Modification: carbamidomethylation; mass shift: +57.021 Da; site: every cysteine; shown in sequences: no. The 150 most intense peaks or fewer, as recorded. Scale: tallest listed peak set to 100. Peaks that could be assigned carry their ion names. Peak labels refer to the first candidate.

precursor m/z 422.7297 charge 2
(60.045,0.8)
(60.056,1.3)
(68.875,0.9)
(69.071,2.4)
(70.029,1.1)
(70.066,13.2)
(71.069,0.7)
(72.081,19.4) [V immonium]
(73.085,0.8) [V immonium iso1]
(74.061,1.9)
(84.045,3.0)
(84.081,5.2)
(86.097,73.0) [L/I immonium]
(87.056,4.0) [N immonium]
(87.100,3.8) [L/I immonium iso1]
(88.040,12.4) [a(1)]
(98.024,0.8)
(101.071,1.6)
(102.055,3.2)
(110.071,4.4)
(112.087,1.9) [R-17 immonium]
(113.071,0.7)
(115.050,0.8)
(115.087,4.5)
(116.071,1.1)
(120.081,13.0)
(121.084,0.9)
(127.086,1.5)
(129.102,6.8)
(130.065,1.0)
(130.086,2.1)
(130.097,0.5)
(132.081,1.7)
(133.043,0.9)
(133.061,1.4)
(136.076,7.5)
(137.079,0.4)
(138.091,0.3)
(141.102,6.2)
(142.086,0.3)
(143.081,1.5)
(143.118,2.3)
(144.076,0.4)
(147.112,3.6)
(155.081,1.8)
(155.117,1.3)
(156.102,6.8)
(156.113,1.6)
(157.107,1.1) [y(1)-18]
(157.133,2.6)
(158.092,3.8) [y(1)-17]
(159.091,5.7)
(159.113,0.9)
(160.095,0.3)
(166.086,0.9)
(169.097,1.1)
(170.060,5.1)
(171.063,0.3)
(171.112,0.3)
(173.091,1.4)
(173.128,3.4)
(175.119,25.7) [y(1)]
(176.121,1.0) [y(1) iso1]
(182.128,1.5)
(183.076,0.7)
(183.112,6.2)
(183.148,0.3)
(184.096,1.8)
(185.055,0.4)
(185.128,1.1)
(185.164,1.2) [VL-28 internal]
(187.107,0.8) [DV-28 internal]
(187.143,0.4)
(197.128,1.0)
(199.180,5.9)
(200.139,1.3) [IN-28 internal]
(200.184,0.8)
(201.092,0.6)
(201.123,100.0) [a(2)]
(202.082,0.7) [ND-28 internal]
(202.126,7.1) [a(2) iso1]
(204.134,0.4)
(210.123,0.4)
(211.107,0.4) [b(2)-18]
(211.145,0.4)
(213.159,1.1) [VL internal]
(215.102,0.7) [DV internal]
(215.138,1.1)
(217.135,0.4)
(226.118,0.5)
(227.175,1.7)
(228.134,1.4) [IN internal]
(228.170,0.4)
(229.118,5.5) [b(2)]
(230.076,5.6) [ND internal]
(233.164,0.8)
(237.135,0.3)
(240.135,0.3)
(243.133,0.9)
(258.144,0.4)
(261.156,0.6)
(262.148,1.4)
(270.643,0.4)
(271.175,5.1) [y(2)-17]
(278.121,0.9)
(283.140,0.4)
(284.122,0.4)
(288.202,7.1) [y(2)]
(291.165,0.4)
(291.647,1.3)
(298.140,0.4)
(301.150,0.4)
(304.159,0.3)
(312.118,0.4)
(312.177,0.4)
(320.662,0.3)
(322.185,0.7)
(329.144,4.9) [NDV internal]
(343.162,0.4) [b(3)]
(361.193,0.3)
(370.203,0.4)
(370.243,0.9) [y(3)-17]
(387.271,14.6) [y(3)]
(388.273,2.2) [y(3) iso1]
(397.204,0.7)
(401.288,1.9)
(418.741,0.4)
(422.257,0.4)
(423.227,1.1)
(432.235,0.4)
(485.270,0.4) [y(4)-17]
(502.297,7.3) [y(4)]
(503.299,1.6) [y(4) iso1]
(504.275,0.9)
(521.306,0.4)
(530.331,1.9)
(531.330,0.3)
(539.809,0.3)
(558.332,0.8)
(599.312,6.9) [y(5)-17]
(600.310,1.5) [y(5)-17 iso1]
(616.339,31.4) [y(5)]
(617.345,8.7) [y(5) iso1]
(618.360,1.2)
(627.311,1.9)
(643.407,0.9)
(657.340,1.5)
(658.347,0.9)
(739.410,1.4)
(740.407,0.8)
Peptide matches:
- DINDVLR | almost certain
Modified residues: none | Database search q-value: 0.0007 | Protein: cGMP-dependent protein kinase (PHATRDRAFT_3120, B7FQ87) | Location: 126-132 | Protein's organism: Phaeodactylum tricornutum

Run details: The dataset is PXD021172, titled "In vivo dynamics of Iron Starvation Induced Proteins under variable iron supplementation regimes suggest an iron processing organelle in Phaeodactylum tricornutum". The biological material was derived from Phaeodactylum tricornutum. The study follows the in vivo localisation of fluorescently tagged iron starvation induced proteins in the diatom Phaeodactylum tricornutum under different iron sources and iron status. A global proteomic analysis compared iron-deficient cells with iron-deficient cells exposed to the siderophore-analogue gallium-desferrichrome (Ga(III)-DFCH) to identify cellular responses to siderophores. The sample: material: cells. Protease used: trypsin. Measurements were performed with Q Exactive Plus as the instrument.